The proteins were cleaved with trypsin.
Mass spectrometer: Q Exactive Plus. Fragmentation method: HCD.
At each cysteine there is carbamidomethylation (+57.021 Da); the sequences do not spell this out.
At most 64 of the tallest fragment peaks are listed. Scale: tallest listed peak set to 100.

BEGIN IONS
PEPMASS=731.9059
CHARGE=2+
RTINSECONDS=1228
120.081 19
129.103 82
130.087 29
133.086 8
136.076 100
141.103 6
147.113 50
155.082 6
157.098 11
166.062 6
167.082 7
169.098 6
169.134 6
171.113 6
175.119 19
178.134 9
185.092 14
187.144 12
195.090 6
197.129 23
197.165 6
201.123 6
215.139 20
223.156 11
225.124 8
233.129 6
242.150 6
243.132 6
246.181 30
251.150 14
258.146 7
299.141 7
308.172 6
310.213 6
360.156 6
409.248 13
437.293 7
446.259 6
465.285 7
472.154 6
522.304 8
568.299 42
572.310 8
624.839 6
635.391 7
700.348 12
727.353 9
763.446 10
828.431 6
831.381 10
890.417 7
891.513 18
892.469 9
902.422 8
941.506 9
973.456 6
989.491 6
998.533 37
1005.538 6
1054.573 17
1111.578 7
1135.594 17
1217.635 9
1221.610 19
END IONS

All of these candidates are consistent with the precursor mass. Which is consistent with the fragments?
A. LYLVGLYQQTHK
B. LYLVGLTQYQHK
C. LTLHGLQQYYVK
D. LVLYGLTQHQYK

C; LTLHGLQQYYVK. Matched b and y ions by option: 1 for A, 1 for B, 19 for C and 1 for D.

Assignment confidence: 0.99
Fragment ions:
136.076: immonium Y
129.103: y1-H2O
147.113: y1
568.299: y9++
998.533: y8
246.181: y2
130.087: y1-NH3
197.129: b2-H2O
215.139: b2
891.513: b8
1135.594: y9
1054.573: b9
251.150: int(LH)
409.248: y3
187.144: a2
223.156: int(LH-CO)
763.446: b7
1217.635: b10
941.506: y7
572.310: y4
522.304: b5
465.285: b4
635.391: b6
310.213: b3-H2O
171.113: int(GL)
446.259: b8++
308.172: int(LHG)
242.150: int(LQ)
195.090: int(HG)
828.431: y6
624.839: y10++
Further peaks fit a co-eluting peptide: EMNDAAMFYTNR/2 at m/z 731.81, with y1 175.119, y5 700.348, y6 831.381, y7 902.422, y8 973.456